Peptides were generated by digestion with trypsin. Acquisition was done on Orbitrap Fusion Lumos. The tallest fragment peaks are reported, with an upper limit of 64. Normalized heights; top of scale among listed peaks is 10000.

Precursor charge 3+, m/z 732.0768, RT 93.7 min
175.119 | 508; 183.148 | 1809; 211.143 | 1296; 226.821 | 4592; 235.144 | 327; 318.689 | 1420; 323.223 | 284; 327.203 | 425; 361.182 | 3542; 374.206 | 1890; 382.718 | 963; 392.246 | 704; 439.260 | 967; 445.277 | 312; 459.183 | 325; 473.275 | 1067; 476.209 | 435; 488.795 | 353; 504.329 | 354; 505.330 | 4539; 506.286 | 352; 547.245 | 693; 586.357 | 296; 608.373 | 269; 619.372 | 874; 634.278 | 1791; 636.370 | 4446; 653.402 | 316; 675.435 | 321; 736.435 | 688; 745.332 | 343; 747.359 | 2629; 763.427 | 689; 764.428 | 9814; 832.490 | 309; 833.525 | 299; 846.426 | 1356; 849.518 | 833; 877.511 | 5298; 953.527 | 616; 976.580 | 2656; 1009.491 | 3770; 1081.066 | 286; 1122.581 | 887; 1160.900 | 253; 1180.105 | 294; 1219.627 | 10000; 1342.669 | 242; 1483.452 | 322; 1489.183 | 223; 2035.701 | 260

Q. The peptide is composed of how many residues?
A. Residue count: 17.

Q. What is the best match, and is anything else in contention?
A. (tmtpro)-SLMQLVPIYVLSANGER
Est. probability: 0.99

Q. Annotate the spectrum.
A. y1 (175.119) | PI-CO internal (183.148) | PI internal (211.143) | y3 (361.182) | PIY internal (374.206) | b1 (392.246) | VPIY internal (473.275) | b2 (505.330) | PIYVL internal (586.357) | a3 (608.373) | b3 (636.370) | a4 (736.435) | b4 (764.428) | a5 (849.518) | b5 (877.511) | b6 (976.580)

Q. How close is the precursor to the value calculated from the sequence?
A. The theoretical m/z is 732.0790, which gives an error of -3.0 ppm.

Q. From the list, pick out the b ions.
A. b1, b2, b3, b4, b5 and b6.

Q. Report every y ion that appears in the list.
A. y1 and y3.

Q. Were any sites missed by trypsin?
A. Zero missed sites.